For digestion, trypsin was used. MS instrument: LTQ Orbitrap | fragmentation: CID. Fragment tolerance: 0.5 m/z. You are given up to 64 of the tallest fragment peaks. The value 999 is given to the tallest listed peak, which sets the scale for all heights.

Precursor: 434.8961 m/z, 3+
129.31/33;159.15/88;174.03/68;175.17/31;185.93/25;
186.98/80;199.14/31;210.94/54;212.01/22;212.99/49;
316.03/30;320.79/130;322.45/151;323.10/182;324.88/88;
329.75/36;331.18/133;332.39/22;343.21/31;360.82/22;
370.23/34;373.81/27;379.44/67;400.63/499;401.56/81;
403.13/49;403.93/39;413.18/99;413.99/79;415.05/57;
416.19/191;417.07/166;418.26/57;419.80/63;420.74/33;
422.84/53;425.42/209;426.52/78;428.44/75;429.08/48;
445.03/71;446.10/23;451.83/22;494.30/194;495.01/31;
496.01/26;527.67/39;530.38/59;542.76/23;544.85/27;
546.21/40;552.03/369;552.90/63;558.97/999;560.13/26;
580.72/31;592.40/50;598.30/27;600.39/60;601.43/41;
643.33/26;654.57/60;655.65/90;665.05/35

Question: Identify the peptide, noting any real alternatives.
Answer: SVEVMVKGPGSGR (probable)

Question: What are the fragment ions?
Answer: 530.38 y6; 494.30 y10 2+; 558.97 y11 2+ +E; 186.98 b2 +SV; 546.21 b5 +EVM; 323.10 b6 2+ +V; 416.19 b8 2+ +KG; 320.79 y7-H2O 2+; 159.15 a2